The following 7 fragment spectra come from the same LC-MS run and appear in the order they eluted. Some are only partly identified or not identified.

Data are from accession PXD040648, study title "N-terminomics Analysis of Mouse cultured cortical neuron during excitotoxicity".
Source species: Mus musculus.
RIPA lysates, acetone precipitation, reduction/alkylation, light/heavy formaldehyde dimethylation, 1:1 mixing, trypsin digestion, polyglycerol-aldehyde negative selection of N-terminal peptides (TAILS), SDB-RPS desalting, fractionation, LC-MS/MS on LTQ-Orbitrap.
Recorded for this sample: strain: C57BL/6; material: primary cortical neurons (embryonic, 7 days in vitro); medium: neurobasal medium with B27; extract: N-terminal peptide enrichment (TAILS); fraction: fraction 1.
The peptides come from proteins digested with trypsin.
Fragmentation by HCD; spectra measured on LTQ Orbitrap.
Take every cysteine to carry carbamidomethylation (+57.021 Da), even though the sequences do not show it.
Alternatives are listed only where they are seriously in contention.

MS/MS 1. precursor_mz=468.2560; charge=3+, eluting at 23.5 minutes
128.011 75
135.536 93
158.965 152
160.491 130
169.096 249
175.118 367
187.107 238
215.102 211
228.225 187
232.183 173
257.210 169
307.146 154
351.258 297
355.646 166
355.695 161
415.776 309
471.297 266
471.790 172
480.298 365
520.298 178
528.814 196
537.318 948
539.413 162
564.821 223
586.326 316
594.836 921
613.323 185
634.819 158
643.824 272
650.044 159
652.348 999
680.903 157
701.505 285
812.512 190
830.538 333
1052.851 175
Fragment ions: 175.118 y1, 701.505 y5, 351.258 y5^2+, 830.538 y6, 415.776 y6^2+, 480.298 y7^2+, 537.318 y8^2+, 594.836 y9^2+, 652.348 y10^2+, 215.102 b2, 471.297 y7-H2O^2+, 471.790 y7-NH3^2+, 528.814 y8-NH3^2+, 586.326 y9-NH3^2+, 643.824 y10-NH3^2+, 187.107 a2
Plausible peptides:
* VDDNEETIK[Dimethyl]K[Dimethyl]R - strong, 85%
Elemental formula: C59H103N17O22 | Bond coverage: 7 of 10 | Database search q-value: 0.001 | Protein's organism: Mus musculus

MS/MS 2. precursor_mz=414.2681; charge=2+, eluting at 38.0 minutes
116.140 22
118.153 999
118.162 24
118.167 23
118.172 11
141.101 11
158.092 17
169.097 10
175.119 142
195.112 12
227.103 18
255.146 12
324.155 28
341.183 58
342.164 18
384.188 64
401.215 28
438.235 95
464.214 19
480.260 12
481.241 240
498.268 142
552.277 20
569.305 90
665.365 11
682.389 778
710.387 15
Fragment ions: 175.119 y1, 401.215 y3, 498.268 y4, 569.305 y5, 682.389 y6, 158.092 y1-NH3, 384.188 y3-NH3, 480.260 y4-H2O, 481.241 y4-NH3, 552.277 y5-NH3, 665.365 y6-NH3, 118.153 a1, 141.101 internal-AP-CO, 169.097 internal-AP, 195.112 internal-PP, 227.103 internal-PE, 324.155 internal-PPE
Plausible peptides:
* [Dimethyl:2H(4)]-IIAPPER - strong, 90%
Elemental formula: C38H62[2H]4N10O10 | Bond coverage: 5 of 6 | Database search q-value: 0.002

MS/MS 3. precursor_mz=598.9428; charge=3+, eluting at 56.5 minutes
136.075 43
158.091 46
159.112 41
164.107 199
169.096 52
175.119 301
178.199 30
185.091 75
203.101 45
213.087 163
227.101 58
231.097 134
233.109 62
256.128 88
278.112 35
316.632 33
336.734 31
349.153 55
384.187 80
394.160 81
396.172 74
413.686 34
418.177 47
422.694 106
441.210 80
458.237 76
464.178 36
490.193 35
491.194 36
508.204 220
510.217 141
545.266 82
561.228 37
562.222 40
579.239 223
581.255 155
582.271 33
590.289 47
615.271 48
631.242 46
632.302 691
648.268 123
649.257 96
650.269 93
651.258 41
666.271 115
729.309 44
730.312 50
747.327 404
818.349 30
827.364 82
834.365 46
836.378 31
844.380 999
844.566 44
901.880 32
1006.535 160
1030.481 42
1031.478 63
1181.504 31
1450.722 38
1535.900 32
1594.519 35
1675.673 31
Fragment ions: none
Plausible peptides: no peptide assigned

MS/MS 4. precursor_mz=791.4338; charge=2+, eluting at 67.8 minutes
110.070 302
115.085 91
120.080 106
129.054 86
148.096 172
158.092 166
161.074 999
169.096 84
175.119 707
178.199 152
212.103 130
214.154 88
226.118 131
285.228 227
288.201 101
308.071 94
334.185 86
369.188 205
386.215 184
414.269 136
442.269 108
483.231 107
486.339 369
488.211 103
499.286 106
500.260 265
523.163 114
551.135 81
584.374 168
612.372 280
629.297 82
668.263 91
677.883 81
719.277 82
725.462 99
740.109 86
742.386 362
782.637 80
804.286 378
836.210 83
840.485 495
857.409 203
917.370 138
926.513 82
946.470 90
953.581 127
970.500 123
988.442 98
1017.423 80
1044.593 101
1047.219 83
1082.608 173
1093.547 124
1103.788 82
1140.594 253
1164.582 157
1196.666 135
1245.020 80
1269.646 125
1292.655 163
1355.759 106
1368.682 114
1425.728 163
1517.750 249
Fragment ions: 175.119 y1, 386.215 y3, 500.260 y4, 629.297 y5, 742.386 y6, 857.409 y7, 970.500 y8, 1140.594 y10, 1269.646 y11, 1425.728 y13, 214.154 b2, 442.269 b4, 499.286 b5, 612.372 b6, 725.462 b7, 840.485 b8, 953.581 b9, 1082.608 b10, 1196.666 b11, 158.092 y1-NH3, 369.188 y3-NH3, 483.231 y4-NH3, 285.228 a3, 414.269 a4, 584.374 a6, 212.103 internal-NP
Plausible peptides:
* [Dimethyl]-KGVEGLIDIENPNR - weak, 55%
* K[Dimethyl]GVEGLIDIENPNR - very weak, 30%
Localization is not certain.
Protein's organism: Mus musculus

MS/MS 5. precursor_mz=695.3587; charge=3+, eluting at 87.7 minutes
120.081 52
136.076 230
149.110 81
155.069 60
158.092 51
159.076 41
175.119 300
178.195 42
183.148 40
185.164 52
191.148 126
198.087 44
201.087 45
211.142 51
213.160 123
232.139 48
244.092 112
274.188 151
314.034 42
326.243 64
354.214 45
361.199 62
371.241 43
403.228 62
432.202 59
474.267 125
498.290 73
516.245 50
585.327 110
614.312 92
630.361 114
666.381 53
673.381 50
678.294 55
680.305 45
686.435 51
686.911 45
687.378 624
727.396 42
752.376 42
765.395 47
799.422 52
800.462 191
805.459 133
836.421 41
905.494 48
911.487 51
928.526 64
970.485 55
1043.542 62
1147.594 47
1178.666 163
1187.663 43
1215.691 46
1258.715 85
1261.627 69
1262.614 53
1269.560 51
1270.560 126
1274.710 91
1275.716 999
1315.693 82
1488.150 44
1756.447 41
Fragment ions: none
Plausible peptides: unknown

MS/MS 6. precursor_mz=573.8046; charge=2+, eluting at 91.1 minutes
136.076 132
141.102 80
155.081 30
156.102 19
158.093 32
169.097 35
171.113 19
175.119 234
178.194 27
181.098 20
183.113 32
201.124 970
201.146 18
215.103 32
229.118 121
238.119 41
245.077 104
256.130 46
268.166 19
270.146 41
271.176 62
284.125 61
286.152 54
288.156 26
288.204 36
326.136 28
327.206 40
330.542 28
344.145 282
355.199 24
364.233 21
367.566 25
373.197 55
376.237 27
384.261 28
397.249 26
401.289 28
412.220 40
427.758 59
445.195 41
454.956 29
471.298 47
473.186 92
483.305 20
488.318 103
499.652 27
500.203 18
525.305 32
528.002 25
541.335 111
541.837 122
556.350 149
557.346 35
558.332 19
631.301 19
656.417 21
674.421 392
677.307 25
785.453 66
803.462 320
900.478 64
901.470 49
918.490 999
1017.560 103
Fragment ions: none
Plausible peptides: no reliable match

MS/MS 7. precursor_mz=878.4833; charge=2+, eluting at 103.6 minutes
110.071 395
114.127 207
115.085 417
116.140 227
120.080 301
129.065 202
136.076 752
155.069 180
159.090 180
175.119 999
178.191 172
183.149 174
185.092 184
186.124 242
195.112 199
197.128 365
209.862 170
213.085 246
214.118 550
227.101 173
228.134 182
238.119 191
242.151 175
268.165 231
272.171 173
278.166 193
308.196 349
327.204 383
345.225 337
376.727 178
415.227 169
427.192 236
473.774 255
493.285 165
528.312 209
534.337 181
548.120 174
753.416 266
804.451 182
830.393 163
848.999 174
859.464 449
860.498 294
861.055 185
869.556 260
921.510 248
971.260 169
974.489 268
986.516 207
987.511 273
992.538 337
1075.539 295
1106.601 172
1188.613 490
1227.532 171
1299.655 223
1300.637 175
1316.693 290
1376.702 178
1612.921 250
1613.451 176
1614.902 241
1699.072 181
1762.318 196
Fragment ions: 175.119 y1, 345.225 y3, 859.464 y8, 974.489 y9, 1075.539 y10, 1188.613 y11, 1316.693 y12, 214.118 b2, 327.204 b3, 1299.655 y12-NH3, 115.085 a1, 186.124 a2
Plausible peptides:
* [Dimethyl]-NALLQLTDSQIADVAR - strong, 90%
Elemental formula: C75H130N22O26 | Bond coverage: 9 of 15 | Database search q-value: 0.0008 | Protein's organism: Mus musculus